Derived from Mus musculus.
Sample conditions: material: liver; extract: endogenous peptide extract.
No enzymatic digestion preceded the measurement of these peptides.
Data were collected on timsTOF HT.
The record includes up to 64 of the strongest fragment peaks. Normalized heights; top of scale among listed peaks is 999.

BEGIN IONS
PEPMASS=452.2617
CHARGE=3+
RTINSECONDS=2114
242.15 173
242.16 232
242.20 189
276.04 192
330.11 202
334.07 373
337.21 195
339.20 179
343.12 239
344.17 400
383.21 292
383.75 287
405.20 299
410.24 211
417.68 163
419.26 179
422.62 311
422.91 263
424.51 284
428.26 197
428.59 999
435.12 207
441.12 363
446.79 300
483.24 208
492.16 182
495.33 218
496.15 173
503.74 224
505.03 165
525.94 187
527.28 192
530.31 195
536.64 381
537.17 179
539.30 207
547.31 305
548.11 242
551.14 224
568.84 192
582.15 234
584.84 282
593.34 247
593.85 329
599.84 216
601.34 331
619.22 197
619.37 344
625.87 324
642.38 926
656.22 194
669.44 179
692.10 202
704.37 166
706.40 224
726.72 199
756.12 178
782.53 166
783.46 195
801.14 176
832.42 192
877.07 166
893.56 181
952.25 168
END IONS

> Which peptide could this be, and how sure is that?
APQLLKWLKEE
Estimated confidence: very high, 98%
Not ruled out: -

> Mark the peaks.
- y10^3, 428.59
- y10^2, 642.38
- y5-NH3^2, 344.17
- y9^2, 593.85
- y3, 405.20
- y9-H2O^2, 584.84
- b4, 410.24
- b7^2, 419.26
- y5, 704.37